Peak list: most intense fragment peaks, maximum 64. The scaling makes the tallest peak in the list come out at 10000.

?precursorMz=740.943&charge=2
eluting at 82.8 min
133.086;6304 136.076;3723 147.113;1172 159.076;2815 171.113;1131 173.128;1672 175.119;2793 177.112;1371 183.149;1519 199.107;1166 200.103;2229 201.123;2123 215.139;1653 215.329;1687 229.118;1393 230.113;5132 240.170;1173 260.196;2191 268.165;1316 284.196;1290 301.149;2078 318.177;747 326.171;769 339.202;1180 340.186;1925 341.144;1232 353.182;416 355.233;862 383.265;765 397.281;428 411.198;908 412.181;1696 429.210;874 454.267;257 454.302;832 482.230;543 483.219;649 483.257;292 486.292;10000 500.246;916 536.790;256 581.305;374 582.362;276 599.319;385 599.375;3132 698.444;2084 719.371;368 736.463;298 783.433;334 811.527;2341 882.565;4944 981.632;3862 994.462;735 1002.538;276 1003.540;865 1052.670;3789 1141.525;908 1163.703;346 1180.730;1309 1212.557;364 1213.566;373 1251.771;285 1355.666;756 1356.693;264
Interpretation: TGAAQAVALVLPELK
P(correct): 99%
Mods: none; Molecular formula: C67H117N17O20; Monoisotopic mass: 1479.8661 Da; Matched intensity: 61%; Cleavages seen: 12 of 14; Measured neutral mass: 1479.871 Da; Residues whose order the peaks leave open: T1-G2, P12-E13
Marked peaks: y1 at 147.113, b2 at 159.076, int. AV at 171.113, int. AQ at 200.103, b3 at 230.113, y2 at 260.196, int. VAL at 284.196, b4 at 301.149, int. LPE at 340.186, int. AVAL at 355.233, int. VALV at 383.265, int. ALVL at 397.281, b5-18 at 411.198, b5-17 at 412.181, b5 at 429.210, b6-18 at 482.230, b6-17 at 483.219, y4 at 486.292, b6 at 500.246, b7-18 at 581.305, b7 at 599.319, y5 at 599.375, y6 at 698.444, b9 at 783.433, y7 at 811.527, y8 at 882.565, y9 at 981.632, y10 at 1052.670, y11-17 at 1163.703, y11 at 1180.730, y12 at 1251.771

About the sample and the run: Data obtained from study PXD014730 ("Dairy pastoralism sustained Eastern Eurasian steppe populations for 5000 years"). Ancient dental calculus from individuals at archaeological sites in the Eastern Eurasian steppe was analysed by shotgun proteomics to detect dietary milk proteins. The aim was to date the onset of ruminant and horse dairying across about 5000 years. Proteolysis: trypsin. Instrument used: Q Exactive.